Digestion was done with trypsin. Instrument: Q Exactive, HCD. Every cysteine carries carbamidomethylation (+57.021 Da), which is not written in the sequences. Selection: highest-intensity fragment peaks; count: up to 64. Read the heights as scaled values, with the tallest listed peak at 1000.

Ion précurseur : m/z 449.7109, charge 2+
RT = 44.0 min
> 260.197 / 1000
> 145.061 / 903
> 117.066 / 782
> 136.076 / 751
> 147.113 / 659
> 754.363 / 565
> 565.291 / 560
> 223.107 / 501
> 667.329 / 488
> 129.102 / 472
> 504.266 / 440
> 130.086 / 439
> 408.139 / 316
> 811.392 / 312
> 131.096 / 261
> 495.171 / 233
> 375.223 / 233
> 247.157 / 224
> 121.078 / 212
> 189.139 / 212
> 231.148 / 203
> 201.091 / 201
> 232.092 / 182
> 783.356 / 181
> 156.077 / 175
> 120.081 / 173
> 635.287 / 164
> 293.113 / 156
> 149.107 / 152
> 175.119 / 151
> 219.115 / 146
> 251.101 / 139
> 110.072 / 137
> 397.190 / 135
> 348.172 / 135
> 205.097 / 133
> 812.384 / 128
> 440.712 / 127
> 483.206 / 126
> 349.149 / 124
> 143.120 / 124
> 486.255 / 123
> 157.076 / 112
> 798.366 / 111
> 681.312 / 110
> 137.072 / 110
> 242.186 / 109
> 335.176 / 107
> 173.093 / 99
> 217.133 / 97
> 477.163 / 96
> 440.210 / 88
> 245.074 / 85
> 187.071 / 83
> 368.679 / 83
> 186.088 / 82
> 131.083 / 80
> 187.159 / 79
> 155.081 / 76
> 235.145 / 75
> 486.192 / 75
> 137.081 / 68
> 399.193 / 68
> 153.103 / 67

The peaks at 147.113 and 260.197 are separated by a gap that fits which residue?
The residue mass of leucine or isoleucine (L/I) is 113.084, which matches the gap of 113.084.

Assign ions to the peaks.
147.113: y1
260.197: y2
375.223: y3
504.266: y4
667.329: y5
754.363: y6
145.061: b2
232.092: b3
129.102: y1-H2O
130.086: y1-NH3
242.186: y2-H2O
486.255: y4-H2O
368.679: y6-H2O²⁺
397.190: y7-H2O²⁺
117.066: a2
223.107: internal-SY-CO
251.101: internal-SY
293.113: internal-YE
408.139: internal-YED
495.171: internal-SYED
136.076: immonium Y
137.081: immonium Y 13C

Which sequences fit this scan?
1. SGSYEDIK	99%

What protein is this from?
Glyceraldehyde-3-phosphate dehydrogenase (LOC112283220, A0A2K1KDS4), residues 343 to 350 (shared; other genes: 2).

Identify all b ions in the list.
b2 and b3.

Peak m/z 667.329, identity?
Identity of m/z 667.329: y5 - the last 5 residues (YEDIK), charge 1+.